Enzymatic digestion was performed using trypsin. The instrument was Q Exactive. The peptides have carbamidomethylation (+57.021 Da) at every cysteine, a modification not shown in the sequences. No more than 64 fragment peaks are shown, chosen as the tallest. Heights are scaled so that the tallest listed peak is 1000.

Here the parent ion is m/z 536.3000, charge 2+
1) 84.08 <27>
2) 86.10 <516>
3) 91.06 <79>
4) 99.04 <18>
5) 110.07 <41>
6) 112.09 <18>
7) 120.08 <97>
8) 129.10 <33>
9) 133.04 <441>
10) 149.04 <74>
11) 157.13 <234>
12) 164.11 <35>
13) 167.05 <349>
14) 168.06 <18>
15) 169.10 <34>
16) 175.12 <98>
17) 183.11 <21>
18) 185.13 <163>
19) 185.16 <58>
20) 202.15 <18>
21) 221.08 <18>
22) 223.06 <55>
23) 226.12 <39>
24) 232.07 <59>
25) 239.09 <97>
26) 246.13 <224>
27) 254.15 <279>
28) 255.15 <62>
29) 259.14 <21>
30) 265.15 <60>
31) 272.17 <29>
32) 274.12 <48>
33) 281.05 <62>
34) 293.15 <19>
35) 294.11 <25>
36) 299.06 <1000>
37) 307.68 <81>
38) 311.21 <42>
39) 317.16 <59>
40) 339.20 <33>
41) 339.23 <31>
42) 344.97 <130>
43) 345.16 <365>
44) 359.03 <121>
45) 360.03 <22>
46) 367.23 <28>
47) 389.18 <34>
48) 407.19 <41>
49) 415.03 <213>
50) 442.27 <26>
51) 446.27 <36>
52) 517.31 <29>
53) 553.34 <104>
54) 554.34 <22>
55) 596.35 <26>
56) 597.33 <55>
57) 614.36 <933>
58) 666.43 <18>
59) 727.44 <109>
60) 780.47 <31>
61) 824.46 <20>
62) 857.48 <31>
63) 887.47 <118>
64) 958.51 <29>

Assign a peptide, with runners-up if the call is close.
LACIPAGLTR (0.99)

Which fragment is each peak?
175.12 y1, 446.27 y4, 517.31 y5, 614.36 y6, 307.68 y6++, 727.44 y7, 887.47 y8, 958.51 y9, 185.13 b2, 345.16 b3, 259.14 y2-NH3, 596.35 y6-H2O, 597.33 y6-NH3, 157.13 a2, 317.16 a3, 226.12 PAG internal, 339.20 IPAG internal, 86.10 immonium L/I, 112.09 immonium R-NH3, 133.04 immonium C(cam)

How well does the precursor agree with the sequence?
Expected m/z 536.3026; deviation -4.9 ppm.

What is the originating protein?
Lipoprotein (NITMOv2_0920, A0A0K2G908), residues 98 to 107.

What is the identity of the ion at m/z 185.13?
The signal at m/z 185.13 corresponds to b2, namely the first 2 residues (LA), charge 1+.

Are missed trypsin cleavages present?
There are none.